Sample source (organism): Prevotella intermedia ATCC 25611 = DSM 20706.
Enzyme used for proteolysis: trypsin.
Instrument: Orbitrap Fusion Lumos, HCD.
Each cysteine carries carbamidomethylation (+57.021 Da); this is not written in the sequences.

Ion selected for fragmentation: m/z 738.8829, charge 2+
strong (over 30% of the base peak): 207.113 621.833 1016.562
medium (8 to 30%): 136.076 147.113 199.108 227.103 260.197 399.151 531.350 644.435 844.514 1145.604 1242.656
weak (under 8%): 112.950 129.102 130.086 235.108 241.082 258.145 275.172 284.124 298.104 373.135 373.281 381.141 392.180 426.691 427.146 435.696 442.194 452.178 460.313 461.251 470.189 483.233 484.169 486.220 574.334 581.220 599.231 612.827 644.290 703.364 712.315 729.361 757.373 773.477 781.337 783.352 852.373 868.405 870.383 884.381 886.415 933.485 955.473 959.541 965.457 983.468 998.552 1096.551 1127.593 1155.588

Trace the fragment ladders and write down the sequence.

Precursor at m/z 738.8829 and 2+, hence neutral mass 1475.751 Da.

y ions, from the C-terminus, starting at water plus a proton (19.018):
y1 147.113: +128.095 = K
y2 260.197: +113.084 = L/I
y3 373.281: +113.084 = L/I
y4 460.313: +87.032 = S
y5 531.350: +71.037 = A
y6 644.435: +113.085 = L/I
y7 773.477: +129.042 = E
y8 844.514: +71.037 = A
y9 959.541: +115.027 = D
y10 1016.562: +57.021 = G
y11 1145.604: +129.042 = E
y12 1242.656: +97.052 = P
Last y ion to whole peptide (MH+): 234.10 = a gap, perhaps A + Y, or F + S, or H + P

These singly charged ions give only part of the sequence: [234.10 Da]PEGDAELASLLK. Read L as L or I.

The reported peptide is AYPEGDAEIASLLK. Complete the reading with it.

AY accounts for the 234.10 gap (calc. 234.100).
The whole peptide comes to 1475.751 Da, against 1475.751 measured.

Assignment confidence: confident, 99%
Peak assignments: 621.833 y12(2+), 1016.562 y10, 207.113 a2, 1145.604 y11, 1242.656 y12, 227.103 internal PE, 199.108 internal PE-CO, 136.076 Y immonium, 399.151 internal PEGD, 844.514 y8, 531.350 y5, 644.435 y6, 147.113 y1, 260.197 y2, 599.231 internal PEGDAE, 460.313 y4, 612.827 y12-H2O(2+), 773.477 y7, 235.108 b2, 959.541 y9, 284.124 internal PEG, 129.102 y1-H2O, 1127.593 y11-H2O, 373.281 y3, 470.189 internal PEGDA, 130.086 y1-NH3, 703.364 y13(2+), 373.135 internal EGDA, 998.552 y10-H2O